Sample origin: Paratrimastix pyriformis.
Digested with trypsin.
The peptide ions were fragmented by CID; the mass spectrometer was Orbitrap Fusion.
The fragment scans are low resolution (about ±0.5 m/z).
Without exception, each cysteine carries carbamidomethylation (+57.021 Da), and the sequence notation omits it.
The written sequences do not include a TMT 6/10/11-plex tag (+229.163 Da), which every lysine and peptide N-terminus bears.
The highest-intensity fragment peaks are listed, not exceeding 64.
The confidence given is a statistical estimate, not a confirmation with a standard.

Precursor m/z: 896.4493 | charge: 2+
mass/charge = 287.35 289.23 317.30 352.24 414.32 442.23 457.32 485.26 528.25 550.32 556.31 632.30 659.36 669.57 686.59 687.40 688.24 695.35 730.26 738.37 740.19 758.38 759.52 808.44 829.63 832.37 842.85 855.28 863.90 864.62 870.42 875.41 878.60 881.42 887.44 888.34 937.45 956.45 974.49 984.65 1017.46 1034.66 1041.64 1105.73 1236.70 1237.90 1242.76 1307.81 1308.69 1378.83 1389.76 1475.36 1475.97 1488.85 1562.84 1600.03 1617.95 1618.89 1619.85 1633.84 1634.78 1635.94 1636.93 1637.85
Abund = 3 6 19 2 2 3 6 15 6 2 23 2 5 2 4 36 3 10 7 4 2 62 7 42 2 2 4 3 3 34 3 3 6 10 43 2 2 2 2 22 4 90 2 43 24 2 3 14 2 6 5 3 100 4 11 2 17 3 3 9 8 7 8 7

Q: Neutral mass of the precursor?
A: A neutral mass of 1790.884 Da follows from (m/z − 1.00728) × 2.

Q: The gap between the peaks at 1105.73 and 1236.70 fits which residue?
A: A residue mass of 131.04, that of methionine (M), matches the observed gap of 130.97.

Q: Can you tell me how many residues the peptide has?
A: Residue count: 15.

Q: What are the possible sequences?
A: SPAAMAPEGSNFVER
Confidence: confident, 99%

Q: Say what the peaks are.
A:
| m/z | ion |
|---|---|
| 287.35 | y2-NH3 |
| 289.23 | a1 |
| 317.30 | b1 |
| 414.32 | b2 |
| 457.32 | a3 |
| 485.26 | b3 |
| 550.32 | y4 |
| 556.31 | b4 |
| 659.36 | a5 |
| 669.57 | b5-H2O |
| 687.40 | b5 |
| 688.24 | b5 M+1 |
| 758.38 | b6 |
| 759.52 | b6 M+1 |
| 808.44 | y7 |
| 887.44 | precursor-H2O++ |
| 937.45 | y8 |
| 984.65 | b8 |
| 1034.66 | y9 |
| 1041.64 | b9 |
| 1105.73 | y10 |
| 1236.70 | y11 |
| 1237.90 | y11 M+1 |
| 1242.76 | b11 |
| 1307.81 | y12 |
| 1308.69 | y12 M+1 |
| 1378.83 | y13 |
| 1389.76 | b12 |
| 1475.97 | y14 |
| 1488.85 | b13 |
| 1600.03 | b14-H2O |
| 1617.95 | b14 |
| 1618.89 | b14 M+1 |

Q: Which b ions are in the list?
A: b1, b2, b3, b4, b5, b6, b8, b9, b11, b12, b13 and b14.

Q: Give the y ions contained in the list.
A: y4, y7, y8, y9, y10, y11, y12, y13 and y14.

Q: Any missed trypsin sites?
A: It has none.

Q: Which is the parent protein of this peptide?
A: UPF0652 protein (PAPYR_5856, A0ABQ8UL75), residues 147 to 161.